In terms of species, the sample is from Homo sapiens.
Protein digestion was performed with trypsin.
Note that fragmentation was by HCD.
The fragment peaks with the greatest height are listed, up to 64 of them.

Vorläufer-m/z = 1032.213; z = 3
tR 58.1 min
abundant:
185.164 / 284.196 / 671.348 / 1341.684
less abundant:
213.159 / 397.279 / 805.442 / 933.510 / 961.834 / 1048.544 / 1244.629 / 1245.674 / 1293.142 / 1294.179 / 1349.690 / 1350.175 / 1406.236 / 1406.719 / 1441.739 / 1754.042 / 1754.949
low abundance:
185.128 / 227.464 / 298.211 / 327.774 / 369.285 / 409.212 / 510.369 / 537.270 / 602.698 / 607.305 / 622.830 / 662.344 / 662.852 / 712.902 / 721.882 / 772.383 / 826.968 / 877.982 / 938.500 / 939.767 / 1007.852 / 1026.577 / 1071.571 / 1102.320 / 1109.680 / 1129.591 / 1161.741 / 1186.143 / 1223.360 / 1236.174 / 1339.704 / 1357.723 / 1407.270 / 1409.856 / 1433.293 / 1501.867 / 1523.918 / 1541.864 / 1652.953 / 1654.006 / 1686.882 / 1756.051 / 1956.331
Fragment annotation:
805.44: y7
1244.63: y11
622.83: y11++
1341.68: y12
671.35: y12++
721.88: y13++
1293.14: y22++
1349.69: y23++
1406.24: y24++
1441.74: y25++
213.16: b2
284.20: b3
397.28: b4
510.37: b5
1109.68: b10
826.97: b14++
1129.59: y10-H2O
662.34: y12-H2O++
185.16: a2
369.29: a4
185.13: internal-AL
298.21: internal-ALL
409.21: internal-PPVD
537.27: internal-PPVDQ
Sequences that fit:
1. LVALLNTLDRWIDETPPVDQPSRFGNK (prob. 90%)
PTMs: none; Elemental formula: C139H220N38O42; Share of listed intensity explained: 59%; Bond coverage: 9 of 26; Protein match: Serine/threonine-protein phosphatase 2A activator (PTPA, Q15257); Residues: 112-138; Organism: Homo sapiens; Order taken from the database: L1-V2, N6-R10, W11-E14, P17-Q20, P21-K27